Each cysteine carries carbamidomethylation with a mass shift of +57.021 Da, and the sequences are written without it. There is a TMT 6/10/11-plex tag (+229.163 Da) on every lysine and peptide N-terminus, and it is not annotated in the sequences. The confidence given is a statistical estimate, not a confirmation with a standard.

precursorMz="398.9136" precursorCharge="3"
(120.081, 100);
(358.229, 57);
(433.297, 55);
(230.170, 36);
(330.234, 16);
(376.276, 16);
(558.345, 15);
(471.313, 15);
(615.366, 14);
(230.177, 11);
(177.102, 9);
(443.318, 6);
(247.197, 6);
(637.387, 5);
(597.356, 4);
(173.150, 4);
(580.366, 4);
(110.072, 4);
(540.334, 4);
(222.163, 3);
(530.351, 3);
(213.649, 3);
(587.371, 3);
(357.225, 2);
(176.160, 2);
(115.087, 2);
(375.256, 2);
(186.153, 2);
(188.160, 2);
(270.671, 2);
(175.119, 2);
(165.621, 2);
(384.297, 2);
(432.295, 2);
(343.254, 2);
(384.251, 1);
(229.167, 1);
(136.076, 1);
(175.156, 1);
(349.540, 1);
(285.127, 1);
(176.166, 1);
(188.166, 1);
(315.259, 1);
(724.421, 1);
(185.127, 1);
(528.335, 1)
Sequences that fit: {"QISGFGK": "99%"}
PTMs: only the fixed ones
Elemental formula: C49[13C]8H93N11[15N]2O14
Mass error: +1.3 ppm
Share of listed intensity explained: 82%
From protein: Membrane cofactor protein (CD46, P15529)
Residues: 238-244
Protein's organism: Homo sapiens
Neutral mass: 1193.719 Da
Fragment assignments:
376.276 → y1
433.297 → y2
580.366 → y3
637.387 → y4
724.421 → y5
358.229 → b1
471.313 → b2
558.345 → b3
615.366 → b4
540.334 → b3-H2O
597.356 → b4-H2O
330.234 → a1
443.318 → a2
530.351 → a3
587.371 → a4
120.081 → F immonium
230.170 → whole tag

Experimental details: Source species: Homo sapiens. Experimental condition: run type: fraction series; material: cells; fraction: 7. The proteins had been digested by trypsin. Spectra were recorded on Q Exactive HF using HCD fragmentation.